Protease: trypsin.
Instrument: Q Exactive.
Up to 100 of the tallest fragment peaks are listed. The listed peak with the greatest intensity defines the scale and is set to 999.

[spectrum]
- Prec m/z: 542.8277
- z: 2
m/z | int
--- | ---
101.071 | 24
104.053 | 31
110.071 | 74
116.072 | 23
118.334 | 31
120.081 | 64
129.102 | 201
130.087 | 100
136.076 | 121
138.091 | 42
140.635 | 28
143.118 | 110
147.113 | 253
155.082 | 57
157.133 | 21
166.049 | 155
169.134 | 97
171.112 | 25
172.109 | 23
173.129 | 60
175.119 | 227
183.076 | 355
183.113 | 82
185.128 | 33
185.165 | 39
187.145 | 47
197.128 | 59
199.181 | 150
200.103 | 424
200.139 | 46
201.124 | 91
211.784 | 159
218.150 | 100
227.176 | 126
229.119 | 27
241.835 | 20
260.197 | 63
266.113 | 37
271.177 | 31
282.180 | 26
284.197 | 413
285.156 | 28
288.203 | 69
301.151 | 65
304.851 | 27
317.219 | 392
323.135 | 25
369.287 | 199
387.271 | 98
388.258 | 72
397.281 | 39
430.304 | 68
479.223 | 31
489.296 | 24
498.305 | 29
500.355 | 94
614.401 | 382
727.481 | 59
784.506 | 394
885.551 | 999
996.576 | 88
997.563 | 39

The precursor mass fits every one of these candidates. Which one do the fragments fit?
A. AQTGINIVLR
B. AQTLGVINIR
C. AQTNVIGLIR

Final answer: A, AQTGINIVLR. Counting the matched b and y ions gives 10 for A, 7 for B and 6 for C.

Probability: 0.99
Peak assignments:
- 175.119: y1
- 288.203: y2
- 387.271: y3
- 500.355: y4
- 614.401: y5
- 727.481: y6
- 784.506: y7
- 885.551: y8
- 200.103: b2
- 301.151: b3
- 271.177: y2-NH3
- 996.576: y9-NH3
- 498.305: y9-H2O^2
- 183.076: b2-NH3
- 172.109: a2
- 143.118: GI-CO internal
- 171.112: GI internal
- 285.156: GIN internal
- 101.071: imm Q